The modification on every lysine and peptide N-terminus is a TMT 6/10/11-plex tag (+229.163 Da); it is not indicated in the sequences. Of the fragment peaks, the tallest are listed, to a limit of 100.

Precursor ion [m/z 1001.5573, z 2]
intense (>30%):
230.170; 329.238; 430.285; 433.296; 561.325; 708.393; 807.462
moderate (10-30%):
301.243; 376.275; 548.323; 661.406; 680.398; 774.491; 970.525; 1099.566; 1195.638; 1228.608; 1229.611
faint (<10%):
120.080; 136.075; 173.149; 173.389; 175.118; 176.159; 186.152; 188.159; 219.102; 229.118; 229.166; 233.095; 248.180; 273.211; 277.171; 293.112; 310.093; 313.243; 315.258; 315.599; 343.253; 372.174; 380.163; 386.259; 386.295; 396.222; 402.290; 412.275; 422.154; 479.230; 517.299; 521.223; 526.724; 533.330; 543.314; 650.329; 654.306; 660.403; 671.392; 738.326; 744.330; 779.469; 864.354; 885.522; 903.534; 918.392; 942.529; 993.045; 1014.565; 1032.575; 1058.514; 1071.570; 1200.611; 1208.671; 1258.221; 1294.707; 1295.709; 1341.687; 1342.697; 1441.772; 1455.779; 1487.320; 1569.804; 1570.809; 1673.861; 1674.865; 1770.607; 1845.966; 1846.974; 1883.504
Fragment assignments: 376.275 [y1] | 433.296 [y2] | 548.323 [y3] | 661.406 [y4] | 774.491 [y5] | 903.534 [y6] | 1032.575 [y7] | 1195.638 [y8] | 1294.707 [y9] | 1441.772 [y10] | 1673.861 [y12] | 329.238 [b1] | 430.285 [b2] | 561.325 [b3] | 708.393 [b4] | 807.462 [b5] | 970.525 [b6] | 1099.566 [b7] | 1228.608 [b8] | 1341.687 [b9] | 1569.804 [b11] | 885.522 [y6-H2O] | 1014.565 [y7-H2O] | 412.275 [b2-H2O] | 543.314 [b3-H2O] | 301.243 [a1] | 402.290 [a2] | 533.330 [a3] | 680.398 [a4] | 779.469 [a5] | 942.529 [a6] | 1071.570 [a7] | 1200.611 [a8] | 993.045 [p-NH3(2+)] | 229.118 [int ID] | 233.095 [int TM] | 293.112 [int YE] | 372.174 [int EEL] | 380.163 [int TMF] | 422.154 [int YEE] | 479.230 [int TMFV] | 521.223 [int VYEE] | 120.080 [imm(F)] | 136.075 [imm(Y)] | 230.170 [tag ion] | 1229.611 [b8 13C] | 1295.709 [y9 13C] | 1342.697 [b9 13C] | 1570.809 [b11 13C]
Ranked matches:
- VTMFVYEELIDGK (0.90)
Modifications: only the fixed ones
Theoretical neutral mass: 2001.0898 Da
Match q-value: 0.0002
Measured neutral mass: 2001.100 Da
Order not shown by the fragments: none

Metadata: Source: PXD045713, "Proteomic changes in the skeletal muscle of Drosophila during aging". The sample was prepared from Drosophila melanogaster. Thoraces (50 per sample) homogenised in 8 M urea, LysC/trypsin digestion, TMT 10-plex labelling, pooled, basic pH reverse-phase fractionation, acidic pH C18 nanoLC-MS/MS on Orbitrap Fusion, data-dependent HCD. Conditions of this sample: run type: fraction series; strain: w1118; material: thorax (skeletal muscle), male; mixed conditions: age 1 week and 8 weeks; fraction: 1. The protease here was trypsin. Spectra were acquired by HCD fragmentation; the instrument was Orbitrap Fusion.